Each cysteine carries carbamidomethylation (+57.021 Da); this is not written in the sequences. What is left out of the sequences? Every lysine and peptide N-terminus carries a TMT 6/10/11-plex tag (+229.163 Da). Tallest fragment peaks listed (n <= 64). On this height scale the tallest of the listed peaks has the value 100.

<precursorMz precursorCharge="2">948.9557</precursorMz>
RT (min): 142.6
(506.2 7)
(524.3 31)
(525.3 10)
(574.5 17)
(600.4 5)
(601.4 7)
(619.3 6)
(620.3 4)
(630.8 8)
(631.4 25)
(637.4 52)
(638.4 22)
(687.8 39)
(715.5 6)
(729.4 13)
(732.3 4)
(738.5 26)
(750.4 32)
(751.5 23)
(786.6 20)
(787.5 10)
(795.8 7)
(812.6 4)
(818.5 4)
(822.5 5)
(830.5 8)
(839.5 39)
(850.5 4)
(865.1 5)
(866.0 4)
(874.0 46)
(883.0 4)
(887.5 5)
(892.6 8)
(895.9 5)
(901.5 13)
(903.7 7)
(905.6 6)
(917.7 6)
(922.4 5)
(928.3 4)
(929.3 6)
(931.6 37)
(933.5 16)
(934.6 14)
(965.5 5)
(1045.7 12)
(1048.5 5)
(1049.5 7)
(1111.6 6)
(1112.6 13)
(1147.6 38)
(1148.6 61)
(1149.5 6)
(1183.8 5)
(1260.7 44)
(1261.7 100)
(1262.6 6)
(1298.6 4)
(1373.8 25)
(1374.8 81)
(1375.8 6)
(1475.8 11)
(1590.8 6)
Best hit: QNQDAFDVIITDSSD - near certain
Monoisotopic mass: 1895.8952 Da; Explained intensity: 32%; Backbone bonds with an ion: 8 of 14; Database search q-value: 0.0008; Source protein: Spermidine synthase (SRM, P19623); Observed mass: 1895.897 Da; Order taken from the database: Q1-Q3, T11-D15
Matched peaks:
524.3 y5
637.4 y6
750.4 y7
1111.6 y10
600.4 b3
715.5 b4
786.6 b5
933.5 b6
1048.5 b7
1147.6 b8
1260.7 b9
1373.8 b10
506.2 y5-H2O
619.3 y6-H2O
732.3 y7-H2O
905.6 a6
525.3 y5 M+1
638.4 y6 M+1
787.5 b5 M+1

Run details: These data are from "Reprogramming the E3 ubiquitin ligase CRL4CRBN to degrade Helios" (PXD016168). Sample origin: Homo sapiens. The sample: run type: fraction series; strain: Jurkat; material: cells; health: T-cell acute lymphoblastic leukemia cell line; time: 4 hours; tmt channels: vehicle (DMSO) x3, ALV1 1 µM, ALV2 1 µM; fraction: 23. Protease for the digest: trypsin. Instrument: Orbitrap Fusion Lumos; fragmentation: CID. Fragment tolerance: 0.5 m/z.